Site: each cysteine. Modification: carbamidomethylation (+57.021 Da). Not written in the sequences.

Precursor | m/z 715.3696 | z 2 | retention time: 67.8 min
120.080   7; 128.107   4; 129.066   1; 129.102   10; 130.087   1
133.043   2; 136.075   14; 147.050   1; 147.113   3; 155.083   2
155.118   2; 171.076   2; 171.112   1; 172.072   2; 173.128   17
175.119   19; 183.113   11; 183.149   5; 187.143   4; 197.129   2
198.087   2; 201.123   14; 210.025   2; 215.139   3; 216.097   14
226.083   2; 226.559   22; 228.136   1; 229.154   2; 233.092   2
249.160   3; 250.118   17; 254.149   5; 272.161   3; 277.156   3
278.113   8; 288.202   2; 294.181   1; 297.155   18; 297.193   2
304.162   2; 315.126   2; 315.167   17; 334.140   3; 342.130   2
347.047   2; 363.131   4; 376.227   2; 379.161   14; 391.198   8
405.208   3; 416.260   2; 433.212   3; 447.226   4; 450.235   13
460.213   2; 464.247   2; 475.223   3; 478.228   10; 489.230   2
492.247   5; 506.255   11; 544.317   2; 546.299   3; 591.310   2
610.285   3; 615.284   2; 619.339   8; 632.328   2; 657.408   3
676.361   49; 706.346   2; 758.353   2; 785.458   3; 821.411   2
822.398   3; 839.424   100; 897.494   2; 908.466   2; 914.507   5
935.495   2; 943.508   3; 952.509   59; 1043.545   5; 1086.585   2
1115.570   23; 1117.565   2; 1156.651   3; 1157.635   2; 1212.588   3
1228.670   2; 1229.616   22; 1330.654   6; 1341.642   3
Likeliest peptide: VTNYLYGLTTER (confidence 99%)
PTMs: none
Calculated mass: 1428.7249 Da
Backbone bonds with an ion: 11 of 11
Source protein: DNA 3'-5' helicase (Ferpe_1733, H9UE43)
Location: 179-190
Protein's organism: Fervidobacterium pennivorans
Measured neutral mass: 1428.725 Da
Fragment assignments: [(136.075, "imm. Y"), (171.112, "internal GL"), (173.128, "a2"), (175.119, "y1"), (183.113, "b2-H2O"), (187.143, "internal LT-CO"), (197.129, "internal LT-H2O"), (198.087, "internal TN-H2O"), (201.123, "b2"), (215.139, "internal LT"), (216.097, "internal TN"), (249.160, "internal YL-CO"), (250.118, "internal NY-CO"), (254.149, "internal GLT-H2O"), (272.161, "internal GLT"), (277.156, "internal YL"), (278.113, "internal NY"), (297.155, "b3-H2O"), (304.162, "y2"), (315.167, "b3"), (379.161, "internal TNY"), (391.198, "internal NYL"), (405.208, "y3"), (450.235, "a4"), (460.213, "b4-H2O"), (478.228, "b4"), (489.230, "y4-NH3"), (492.247, "internal TNYL"), (506.255, "y4"), (591.310, "b5"), (619.339, "y5"), (676.361, "y6"), (821.411, "y7-H2O"), (822.398, "y7-NH3"), (839.424, "y7"), (952.509, "y8"), (1115.570, "y9"), (1212.588, "y10-NH3"), (1229.616, "y10"), (1330.654, "y11")]

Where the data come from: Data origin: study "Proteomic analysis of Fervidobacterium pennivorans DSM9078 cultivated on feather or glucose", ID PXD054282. Species: Fervidobacterium pennivorans DSM 9078. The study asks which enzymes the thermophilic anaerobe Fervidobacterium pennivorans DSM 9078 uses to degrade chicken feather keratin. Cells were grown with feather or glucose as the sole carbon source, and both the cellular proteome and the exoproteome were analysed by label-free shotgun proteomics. The digestion used trypsin. Run on Orbitrap Exploris 480.